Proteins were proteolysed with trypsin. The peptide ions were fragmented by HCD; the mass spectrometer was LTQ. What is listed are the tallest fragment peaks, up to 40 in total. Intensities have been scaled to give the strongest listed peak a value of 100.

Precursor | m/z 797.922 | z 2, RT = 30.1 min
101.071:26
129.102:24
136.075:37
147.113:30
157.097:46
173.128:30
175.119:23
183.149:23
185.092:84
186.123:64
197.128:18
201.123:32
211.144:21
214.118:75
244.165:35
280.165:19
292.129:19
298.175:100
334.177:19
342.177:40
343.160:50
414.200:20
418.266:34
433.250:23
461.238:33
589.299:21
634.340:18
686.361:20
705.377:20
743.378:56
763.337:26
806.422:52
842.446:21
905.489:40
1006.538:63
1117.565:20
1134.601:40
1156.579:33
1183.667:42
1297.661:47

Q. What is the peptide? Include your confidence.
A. SPIYQTVTATDGTIK
ID confidence: almost certain

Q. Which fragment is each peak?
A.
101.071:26 imm. Q
129.102:24 y1-H2O
136.075:37 imm. Y
147.113:30 y1
157.097:46 a2
173.128:30 internal TV-CO
175.119:23 ?
183.149:23 internal PI-CO
185.092:84 b2
186.123:64 ?
197.128:18 ?
201.123:32 internal TV
211.144:21 internal PI
214.118:75 ?
244.165:35 ?
280.165:19 b3-H2O
292.129:19 internal YQ
298.175:100 b3
334.177:19 ?
342.177:40 ?
343.160:50 ?
414.200:20 ?
418.266:34 y4
433.250:23 ?
461.238:33 b4
589.299:21 b5
634.340:18 y6
686.361:20 ?
705.377:20 y7
743.378:56 ?
763.337:26 ?
806.422:52 y8
842.446:21 ?
905.489:40 y9
1006.538:63 y10
1117.565:20 y11-NH3
1134.601:40 y11
1156.579:33 ?
1183.667:42 ?
1297.661:47 y12